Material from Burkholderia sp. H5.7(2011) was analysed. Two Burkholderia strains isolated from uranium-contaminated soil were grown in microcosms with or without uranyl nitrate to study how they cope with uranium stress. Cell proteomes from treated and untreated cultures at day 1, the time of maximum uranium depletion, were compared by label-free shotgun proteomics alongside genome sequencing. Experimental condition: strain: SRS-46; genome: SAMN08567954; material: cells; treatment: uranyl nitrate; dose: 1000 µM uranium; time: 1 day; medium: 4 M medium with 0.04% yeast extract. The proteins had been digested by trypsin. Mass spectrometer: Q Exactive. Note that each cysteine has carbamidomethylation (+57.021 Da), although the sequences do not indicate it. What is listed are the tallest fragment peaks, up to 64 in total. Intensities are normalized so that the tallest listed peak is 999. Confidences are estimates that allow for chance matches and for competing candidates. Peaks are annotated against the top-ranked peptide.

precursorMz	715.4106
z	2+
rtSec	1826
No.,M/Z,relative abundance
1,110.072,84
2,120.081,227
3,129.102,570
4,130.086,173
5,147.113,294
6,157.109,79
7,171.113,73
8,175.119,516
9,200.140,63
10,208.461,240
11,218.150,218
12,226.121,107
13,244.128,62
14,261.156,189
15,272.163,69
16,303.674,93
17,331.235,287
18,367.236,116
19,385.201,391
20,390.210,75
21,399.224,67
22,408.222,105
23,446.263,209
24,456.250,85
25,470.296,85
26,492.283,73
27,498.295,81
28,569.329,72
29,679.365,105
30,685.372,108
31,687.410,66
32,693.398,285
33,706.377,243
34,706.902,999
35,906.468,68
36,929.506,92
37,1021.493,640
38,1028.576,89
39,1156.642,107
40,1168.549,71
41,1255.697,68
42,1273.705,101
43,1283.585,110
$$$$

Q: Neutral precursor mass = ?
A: Take the m/z, subtract 1.00728, multiply what remains by 2, and you get 1428.807 Da.

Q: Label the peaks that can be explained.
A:
- y1, 175.12
- y6, 687.41
- y12, 1273.71
- b9, 929.51
- b10, 1028.58
- b11, 1156.64
- b12, 1255.70
- y1-H2O, 157.11
- b9-H2O++, 456.25
- precursor-NH3++, 706.90

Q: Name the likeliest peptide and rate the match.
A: RALTATESVVQVR
Chance of being right: 99%

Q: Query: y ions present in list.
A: y1, y6 and y12.

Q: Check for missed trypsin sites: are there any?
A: Cleavage was missed after R1, for a total of 1.

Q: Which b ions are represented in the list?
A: b9, b10, b11 and b12.